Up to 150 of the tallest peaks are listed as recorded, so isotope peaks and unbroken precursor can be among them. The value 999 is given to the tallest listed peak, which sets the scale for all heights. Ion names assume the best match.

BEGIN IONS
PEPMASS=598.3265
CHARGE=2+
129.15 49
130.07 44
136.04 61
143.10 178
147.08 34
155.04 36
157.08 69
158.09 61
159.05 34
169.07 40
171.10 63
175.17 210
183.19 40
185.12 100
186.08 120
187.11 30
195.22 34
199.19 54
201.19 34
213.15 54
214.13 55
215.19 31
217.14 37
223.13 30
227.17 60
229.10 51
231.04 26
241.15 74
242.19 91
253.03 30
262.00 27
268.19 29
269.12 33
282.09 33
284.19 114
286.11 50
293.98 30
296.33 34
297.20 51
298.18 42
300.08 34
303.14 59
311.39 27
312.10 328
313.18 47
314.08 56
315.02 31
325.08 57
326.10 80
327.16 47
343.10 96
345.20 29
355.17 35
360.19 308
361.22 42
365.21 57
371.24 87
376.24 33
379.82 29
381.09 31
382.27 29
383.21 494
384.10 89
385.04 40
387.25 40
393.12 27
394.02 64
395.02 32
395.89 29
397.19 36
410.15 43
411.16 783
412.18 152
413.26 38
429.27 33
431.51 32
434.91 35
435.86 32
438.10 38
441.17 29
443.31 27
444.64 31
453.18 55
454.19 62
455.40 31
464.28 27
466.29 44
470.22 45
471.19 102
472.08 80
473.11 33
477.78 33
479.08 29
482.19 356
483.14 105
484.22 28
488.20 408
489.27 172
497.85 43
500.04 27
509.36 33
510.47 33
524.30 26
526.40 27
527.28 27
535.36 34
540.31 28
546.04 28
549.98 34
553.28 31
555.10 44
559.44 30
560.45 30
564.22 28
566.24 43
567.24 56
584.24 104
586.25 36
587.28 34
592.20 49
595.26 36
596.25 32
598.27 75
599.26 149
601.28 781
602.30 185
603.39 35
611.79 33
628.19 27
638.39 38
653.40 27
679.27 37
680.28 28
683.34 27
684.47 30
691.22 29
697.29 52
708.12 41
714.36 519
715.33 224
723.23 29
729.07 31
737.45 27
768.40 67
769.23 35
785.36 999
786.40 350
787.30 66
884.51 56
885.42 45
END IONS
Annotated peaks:
175.17,y1
303.14,y2
360.19,y3
488.20,y4
601.28,y5
714.36,y6
785.36,y7
884.51,y8
312.10,b3
411.16,b4
482.19,b5
595.26,b6
343.10,y3-NH3
471.19,y4-NH3
584.24,y5-NH3
284.19,a3
383.21,a4
361.22,y3 13C
412.18,b4 13C
483.14,b5 13C
489.27,y4 13C
602.30,y5 13C
715.33,y6 13C
786.40,y7 13C
Best candidate: (-17.03)-QEAVALLQGQR (0.99)
PTMs: ammonia loss on the N-terminus | Molecular formula: C51H86N16O17 | Theoretical neutral mass: 1194.6357 Da | Error: +2.3 ppm | Explained intensity: 56% | Backbone bonds with an ion: 8 of 10 | Protein's organism: Mus musculus

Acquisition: Organism: Mus musculus. Experimental condition: material: spinal cord lysate; extract: SDS-PAGE gel slice, in-gel trypsin digest. The instrument in this experiment was Orbitrap Fusion Lumos. Expect fragment mass errors of up to 0.5 m/z.